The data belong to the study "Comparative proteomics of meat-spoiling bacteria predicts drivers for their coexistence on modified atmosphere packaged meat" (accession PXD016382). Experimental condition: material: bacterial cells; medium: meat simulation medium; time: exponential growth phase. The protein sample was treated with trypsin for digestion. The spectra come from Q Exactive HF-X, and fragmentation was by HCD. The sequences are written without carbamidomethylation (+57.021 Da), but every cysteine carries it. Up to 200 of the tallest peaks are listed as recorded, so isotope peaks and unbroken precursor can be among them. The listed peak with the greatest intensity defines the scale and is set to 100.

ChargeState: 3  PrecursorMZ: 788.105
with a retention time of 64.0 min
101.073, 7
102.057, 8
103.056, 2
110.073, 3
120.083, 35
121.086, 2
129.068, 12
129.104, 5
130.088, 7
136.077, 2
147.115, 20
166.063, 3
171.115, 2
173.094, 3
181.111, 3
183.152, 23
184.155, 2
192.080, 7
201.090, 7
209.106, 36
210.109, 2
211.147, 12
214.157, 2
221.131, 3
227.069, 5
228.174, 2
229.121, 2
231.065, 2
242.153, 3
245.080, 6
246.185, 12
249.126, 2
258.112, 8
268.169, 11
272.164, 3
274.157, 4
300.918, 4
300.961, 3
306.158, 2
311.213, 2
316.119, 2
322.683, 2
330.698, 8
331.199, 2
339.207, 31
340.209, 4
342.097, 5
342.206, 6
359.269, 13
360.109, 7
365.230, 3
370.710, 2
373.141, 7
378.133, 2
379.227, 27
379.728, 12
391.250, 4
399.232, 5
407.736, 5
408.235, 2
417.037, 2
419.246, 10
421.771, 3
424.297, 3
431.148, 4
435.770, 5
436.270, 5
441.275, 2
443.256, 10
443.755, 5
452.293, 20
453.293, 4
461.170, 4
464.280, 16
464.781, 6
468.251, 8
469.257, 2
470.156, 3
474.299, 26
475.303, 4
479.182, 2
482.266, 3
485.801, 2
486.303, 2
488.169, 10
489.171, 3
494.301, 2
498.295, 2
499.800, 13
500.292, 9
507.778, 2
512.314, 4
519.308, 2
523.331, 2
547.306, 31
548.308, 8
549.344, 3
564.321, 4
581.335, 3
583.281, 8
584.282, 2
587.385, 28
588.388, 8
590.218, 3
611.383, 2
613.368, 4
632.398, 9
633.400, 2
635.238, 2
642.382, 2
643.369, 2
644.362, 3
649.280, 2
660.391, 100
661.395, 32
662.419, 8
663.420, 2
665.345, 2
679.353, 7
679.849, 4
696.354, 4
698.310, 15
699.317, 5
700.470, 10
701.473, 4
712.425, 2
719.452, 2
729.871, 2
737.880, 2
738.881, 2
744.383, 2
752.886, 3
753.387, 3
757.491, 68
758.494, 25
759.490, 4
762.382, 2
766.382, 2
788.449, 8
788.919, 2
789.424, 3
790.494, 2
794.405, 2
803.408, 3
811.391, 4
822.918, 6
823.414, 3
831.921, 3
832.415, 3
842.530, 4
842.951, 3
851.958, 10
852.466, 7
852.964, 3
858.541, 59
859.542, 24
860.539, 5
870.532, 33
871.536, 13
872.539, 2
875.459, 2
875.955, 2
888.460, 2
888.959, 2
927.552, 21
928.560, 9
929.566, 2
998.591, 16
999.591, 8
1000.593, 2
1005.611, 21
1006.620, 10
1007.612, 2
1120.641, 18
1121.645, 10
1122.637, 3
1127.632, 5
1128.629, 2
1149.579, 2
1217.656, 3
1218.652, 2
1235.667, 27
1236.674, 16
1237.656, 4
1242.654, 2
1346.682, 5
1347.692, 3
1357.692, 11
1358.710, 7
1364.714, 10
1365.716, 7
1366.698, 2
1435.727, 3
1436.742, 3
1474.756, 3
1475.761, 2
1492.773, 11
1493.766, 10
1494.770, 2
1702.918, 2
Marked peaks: 147.115 is y1+ +K, 246.185 is y2+ +V, 359.269 is y3+ +L, 474.299 is y4+ +D, 587.385 is y5+ +I, 700.470 is y6+ +I, 757.491 is y7+ +G, 858.541 is y8+ +T, 1005.611 is y9+ +F, 1120.641 is y10+ +D, 1235.667 is y11+ +D, 1364.714 is y12+ +E, 1492.773 is y14+ +GA, 1702.918 is y16+ +PI, 851.958 is y16++, 209.106 is b2+ +AH, 306.158 is b3+ +P, 419.246 is b4+ +I, 547.306 is b5+ +Q, 274.157 is b5++, 660.391 is b6+ +L, 330.698 is b6++, 379.227 is b7++ +P, 870.532 is b8+ +I, 435.770 is b8++, 927.552 is b9+ +G, 464.280 is b9++, 998.591 is b10+ +A, 499.800 is b10++, 1127.632 is b11+ +E, 564.321 is b11++, 1242.654 is b12+ +D, 1357.692 is b13+ +D, 679.353 is b13++, 752.886 is b14++ +F, 803.408 is b15++ +T, 831.921 is b16++ +G, 888.460 is b17++ +I, 129.104 is y1-H2O+, 130.088 is y1-NH3+, 228.174 is y2-H2O+, 494.301 is y9-H2O++, 1217.656 is y11-H2O+, 1474.756 is y14-H2O+, 737.880 is y14-H2O++, 842.951 is y16-H2O++, 642.382 is b6-H2O+, 643.369 is b6-NH3+, 370.710 is b7-NH3++, 794.405 is b15-H2O++, 822.918 is b16-H2O++, 181.111 is a2+, 391.250 is a4+, 519.308 is a5+, 632.398 is a6+, 129.068 is int(GA), 171.115 is int(IG), 173.094 is int(AE-CO), 183.152 is int(PI-CO), 201.090 is int(AE), 211.147 is int(PI), 214.157 is int(IQ-CO), 221.131 is int(FT-CO), 227.069 is int(ED-H2O), 229.121 is int(ID), 231.065 is int(DD), 242.153 is int(IQ), 245.080 is int(ED), 249.126 is int(FT), 258.112 is int(GAE), 268.169 is int(PIG), 272.164 is int(TGI), 316.119 is int(AED), 339.207 is int(PIQ), 342.097 is int(EDD-H2O), 342.206 is int(IID), 360.109 is int(EDD), 373.141 is int(GAED), 378.133 is int(DDF), 399.232 is int(GIID), 431.148 is int(AEDD), 441.275 is int(IDLV), 452.293 is int(PIQL), 468.251 is int(PIGAE), 479.182 is int(DDFT), 549.344 is int(PIQLP), 583.281 is int(PIGAED), 101.073 is imm Q, 102.057 is imm E, 110.073 is imm H, 120.083 is imm F, 121.086 is imm F isotope, 184.155 is int(PI-CO) isotope, 210.109 is b2+ isotope, 331.199 is b6++ isotope, 340.209 is int(PIQ) isotope, 379.728 is b7++ isotope, 436.270 is b8++ isotope, 453.293 is int(PIQL) isotope, 464.781 is b9++ isotope, 469.257 is int(PIGAE) isotope, 475.303 is y4+ isotope, 548.308 is b5+ isotope, 584.282 is int(PIGAED) isotope, 588.388 is y5+ isotope, 633.400 is a6+ isotope, 661.395 is b6+ isotope, 679.849 is b13++ isotope, 701.473 is y6+ isotope, 753.387 is b14++ isotope, 758.494 is y7+ isotope, 823.414 is b16-H2O++ isotope, 852.466 is y16++ isotope, 852.964 is y16++ 2nd isotope, 859.542 is y8+ isotope, 860.539 is y8+ 2nd isotope, 871.536 is b8+ isotope, 872.539 is b8+ 2nd isotope, 888.959 is b17++ isotope, 928.560 is b9+ isotope, 929.566 is b9+ 2nd isotope, 999.591 is b10+ isotope, 1000.593 is b10+ 2nd isotope, 1006.620 is y9+ isotope, 1121.645 is y10+ isotope, 1128.629 is b11+ isotope, 1218.652 is y11-H2O+ isotope, 1236.674 is y11+ isotope, 1365.716 is y12+ isotope, 1475.761 is y14-H2O+ isotope, 1493.766 is y14+ isotope, 1494.770 is y14+ 2nd isotope
Peptide call: AHPIQLPIGAEDDFTGIIDLVK (prob. 99%)
Modified residues: none | Calculated monoisotopic mass: 2361.2580 Da | Share of listed intensity explained: 85% | Bond coverage: 20 of 21 | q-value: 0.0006 | Neutral mass: 2361.293 Da | Cleavage: one end was not made by the enzyme | Stretches of unproven order: A1-H2